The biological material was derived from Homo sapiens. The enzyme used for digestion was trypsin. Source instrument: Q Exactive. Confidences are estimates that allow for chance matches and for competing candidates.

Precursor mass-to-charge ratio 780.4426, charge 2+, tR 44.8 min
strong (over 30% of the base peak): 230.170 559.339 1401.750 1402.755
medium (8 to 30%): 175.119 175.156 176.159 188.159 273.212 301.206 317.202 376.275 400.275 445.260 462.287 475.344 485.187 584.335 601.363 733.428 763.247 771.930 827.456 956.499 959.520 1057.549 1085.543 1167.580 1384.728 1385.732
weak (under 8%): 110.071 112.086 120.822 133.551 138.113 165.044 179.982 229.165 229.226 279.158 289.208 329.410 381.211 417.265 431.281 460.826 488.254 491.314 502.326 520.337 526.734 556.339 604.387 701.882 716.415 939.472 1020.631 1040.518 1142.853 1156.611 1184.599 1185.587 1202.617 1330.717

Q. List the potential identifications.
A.
- (tmt)-SQRPEEEVK(tmt) (prob. 0.99)

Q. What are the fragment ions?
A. y1 (376.275); y2 (475.344); y3 (604.387); y4 (733.428); y6 (959.520); b1 (317.202); b2 (445.260); b3 (601.363); b5 (827.456); b6 (956.499); b7 (1085.543); b8 (1184.599); b3-NH3 (584.335); b6-NH3 (939.472); b8-NH3 (1167.580); a1 (289.208); a2 (417.265); a7 (1057.549); a8 (1156.611); prec-NH3++ (771.930); int. PEEE (485.187); R-NH3 immonium (112.086); intact tag (230.170)